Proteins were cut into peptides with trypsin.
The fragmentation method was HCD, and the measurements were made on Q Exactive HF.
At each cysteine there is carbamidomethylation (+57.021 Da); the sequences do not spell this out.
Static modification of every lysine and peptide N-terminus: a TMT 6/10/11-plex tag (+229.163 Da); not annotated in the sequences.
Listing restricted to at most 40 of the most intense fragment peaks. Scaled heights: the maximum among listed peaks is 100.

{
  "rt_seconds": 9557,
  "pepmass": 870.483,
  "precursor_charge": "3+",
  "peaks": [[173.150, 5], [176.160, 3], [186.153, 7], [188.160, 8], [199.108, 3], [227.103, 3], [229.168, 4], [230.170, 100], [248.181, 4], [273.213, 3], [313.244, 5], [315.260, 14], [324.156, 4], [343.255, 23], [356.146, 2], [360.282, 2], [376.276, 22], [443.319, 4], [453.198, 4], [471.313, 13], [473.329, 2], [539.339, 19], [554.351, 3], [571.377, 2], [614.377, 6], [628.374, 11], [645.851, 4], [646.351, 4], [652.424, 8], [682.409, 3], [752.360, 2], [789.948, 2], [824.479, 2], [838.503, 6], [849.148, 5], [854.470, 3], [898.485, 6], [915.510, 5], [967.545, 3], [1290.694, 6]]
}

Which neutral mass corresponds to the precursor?
(m/z − 1.00728) × 3 = 2608.427 Da.

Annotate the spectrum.
376.276 is y1 +K; 539.339 is y2 +Y; 652.424 is y3 +L; 838.503 is y4 +W; 967.545 is y5 +Q[+0.9840]; 1290.694 is y8 +PPE; 645.851 is y8^2+; 824.479 is y9^2+ +K; 343.255 is b1 +L; 471.313 is b2 +Q; 554.351 is b3-CH4SO; 682.409 is b4-CH4SO; 898.485 is b6-CH4SO; 315.260 is a1; 443.319 is a2; 849.148 is prec-CH4SO^3+; 324.156 is int. PPE; 356.146 is int. PEQ[+0.9840]; 453.198 is int. PPEQ[+0.9840]; 752.360 is int. PPEQ[+0.9840]WL; 230.170 is tag ion; 646.351 is y8^2+ isotope

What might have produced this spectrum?
- LQM[+15.9949]QSEKPPEQ[+0.9840]WLYK, probability 99%

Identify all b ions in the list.
b1 and b2.

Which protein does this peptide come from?
ADP/ATP translocase (EMIHUDRAFT_433495, R1D5S6), residues 268 to 282 (not unique: other genes encoding it, 1).

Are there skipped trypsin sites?
The peptide contains none.